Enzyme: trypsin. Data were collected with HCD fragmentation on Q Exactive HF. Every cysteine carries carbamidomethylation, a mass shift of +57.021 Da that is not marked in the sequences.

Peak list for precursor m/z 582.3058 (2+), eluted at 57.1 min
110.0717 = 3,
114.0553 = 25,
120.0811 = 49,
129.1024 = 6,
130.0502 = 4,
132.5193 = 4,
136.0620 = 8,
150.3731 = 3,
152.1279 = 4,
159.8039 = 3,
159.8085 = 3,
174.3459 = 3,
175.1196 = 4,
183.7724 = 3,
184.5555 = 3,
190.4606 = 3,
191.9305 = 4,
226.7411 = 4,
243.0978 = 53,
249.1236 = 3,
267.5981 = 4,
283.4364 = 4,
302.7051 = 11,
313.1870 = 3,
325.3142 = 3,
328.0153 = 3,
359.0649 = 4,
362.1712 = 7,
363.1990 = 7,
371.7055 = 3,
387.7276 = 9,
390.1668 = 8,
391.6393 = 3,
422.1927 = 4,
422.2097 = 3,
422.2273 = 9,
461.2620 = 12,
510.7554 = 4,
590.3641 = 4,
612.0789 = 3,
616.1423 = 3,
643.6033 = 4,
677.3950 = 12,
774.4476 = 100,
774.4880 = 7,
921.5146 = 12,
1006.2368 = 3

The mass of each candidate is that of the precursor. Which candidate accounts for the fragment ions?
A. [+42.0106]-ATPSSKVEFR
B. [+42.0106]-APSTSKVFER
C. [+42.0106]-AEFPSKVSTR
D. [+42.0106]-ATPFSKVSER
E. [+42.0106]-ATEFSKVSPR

C fits best. Number of matched b and y ions: 2 for A, 2 for B, 11 for C, 2 for D and 2 for E.

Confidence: firm, 99%
Peak identities: b1 at 114.0553, immonium F at 120.0811, y1 at 175.1196, b2 at 243.0978, PSK internal at 313.1870, a3 at 362.1712, y3 at 363.1990, y7 2+ at 387.7276, b3 at 390.1668, y8 2+ at 461.2620, y5 at 590.3641, y6 at 677.3950, y7 at 774.4476, y8 at 921.5146